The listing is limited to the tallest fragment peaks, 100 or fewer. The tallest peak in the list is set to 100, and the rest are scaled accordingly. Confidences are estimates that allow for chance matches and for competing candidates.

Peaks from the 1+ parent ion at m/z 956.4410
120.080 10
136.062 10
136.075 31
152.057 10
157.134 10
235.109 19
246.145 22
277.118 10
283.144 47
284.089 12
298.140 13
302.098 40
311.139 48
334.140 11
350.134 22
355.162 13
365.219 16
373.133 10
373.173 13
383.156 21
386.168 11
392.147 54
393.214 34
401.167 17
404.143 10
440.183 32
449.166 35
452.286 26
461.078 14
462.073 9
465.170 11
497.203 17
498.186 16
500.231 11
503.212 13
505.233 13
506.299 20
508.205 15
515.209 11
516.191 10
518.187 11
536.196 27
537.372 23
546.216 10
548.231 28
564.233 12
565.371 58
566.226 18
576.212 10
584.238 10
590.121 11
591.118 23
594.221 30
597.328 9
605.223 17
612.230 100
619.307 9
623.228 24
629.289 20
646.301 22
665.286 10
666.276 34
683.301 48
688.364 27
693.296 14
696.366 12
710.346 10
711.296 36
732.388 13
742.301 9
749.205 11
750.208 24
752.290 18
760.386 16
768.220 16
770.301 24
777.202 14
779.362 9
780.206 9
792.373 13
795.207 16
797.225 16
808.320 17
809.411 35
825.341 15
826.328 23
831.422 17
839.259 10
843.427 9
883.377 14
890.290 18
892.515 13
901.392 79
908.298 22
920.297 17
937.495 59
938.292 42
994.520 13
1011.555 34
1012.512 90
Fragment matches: y2 (246.145), y6 (646.301), b2 (311.139), b3 (440.183), b4 (497.203), b5 (612.230), b6 (711.296), b7 (825.341), y5-NH3 (500.231), b5-H2O (594.221), b7-NH3 (808.320), a2 (283.144), a5 (584.238), a6 (683.301), EGD-H2O internal (284.089), EGD internal (302.098), FEG internal (334.140), GDVN internal (386.168), EGDV internal (401.167), FEGD internal (449.166), F immonium (120.080), Y immonium (136.075)
Candidate: YFEGDVNL (99%)
Modifications: none
Molecular formula: C44H61N9O15
Calculated monoisotopic mass: 955.4287 Da
Share of listed intensity explained: 29%
Backbone bonds with an ion: 6 of 7
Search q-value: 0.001
Source protein: Nuclear pore complex protein Nup98-Nup96 (NUP98, P52948)
Residues: 776-783
Species: Homo sapiens
Observed mass: 955.434 Da

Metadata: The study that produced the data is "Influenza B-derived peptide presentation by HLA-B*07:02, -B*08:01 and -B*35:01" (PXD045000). Source organism: Homo sapiens. Take into account that no protease digestion was applied to these peptides. Instrument of acquisition: Q Exactive.